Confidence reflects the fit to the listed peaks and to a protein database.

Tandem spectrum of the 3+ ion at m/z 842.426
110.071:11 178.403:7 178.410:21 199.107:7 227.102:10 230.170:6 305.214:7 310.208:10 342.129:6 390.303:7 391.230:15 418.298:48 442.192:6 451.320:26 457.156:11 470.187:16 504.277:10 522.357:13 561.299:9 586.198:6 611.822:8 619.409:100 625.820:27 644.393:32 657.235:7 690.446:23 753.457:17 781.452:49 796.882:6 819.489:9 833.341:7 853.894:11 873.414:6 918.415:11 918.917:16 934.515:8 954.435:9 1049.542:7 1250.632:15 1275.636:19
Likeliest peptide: [+304.2071]-LPEHPEGGEPEDDEAPAK[+304.2071], probability 99%
Mods: a TMTpro tag on the N-terminus and a TMTpro tag on K18
Molecular formula: C97[13C]14H171N23[15N]4O39
Theoretical neutral mass: 2524.2579 Da
Matched intensity: 88%
Bonds covered: 13 of 17
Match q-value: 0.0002
Residues whose order the peaks leave open: P2-E3, P5-E6, P10-E11
Fragment matches: [(619.41, "y3"), (781.45, "b4"), (418.30, "b1"), (644.39, "b3"), (625.82, "b9(2+)"), (451.32, "y1"), (690.45, "y4"), (1275.64, "y9"), (753.46, "a4"), (918.92, "b14(2+) 13C"), (470.19, "internal PEGGE"), (391.23, "b4(2+)"), (1250.63, "b9"), (522.36, "y2"), (110.07, "H immonium"), (457.16, "internal PEDD"), (853.89, "b13(2+)"), (918.42, "b14(2+)"), (227.10, "internal PE"), (504.28, "b6(2+)"), (310.21, "y3(2+)"), (819.49, "y5"), (561.30, "b8(2+)"), (934.52, "y6"), (390.30, "a1"), (199.11, "internal PE-CO"), (305.21, "cleaved tag"), (1049.54, "y7"), (657.24, "internal PEDDEA"), (586.20, "internal PEDDE"), (342.13, "internal PED")]

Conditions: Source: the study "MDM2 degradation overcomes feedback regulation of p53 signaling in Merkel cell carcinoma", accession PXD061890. Sample from Homo sapiens. Digestion enzyme: trypsin. Fragmentation: HCD; instrument: Orbitrap Fusion Lumos.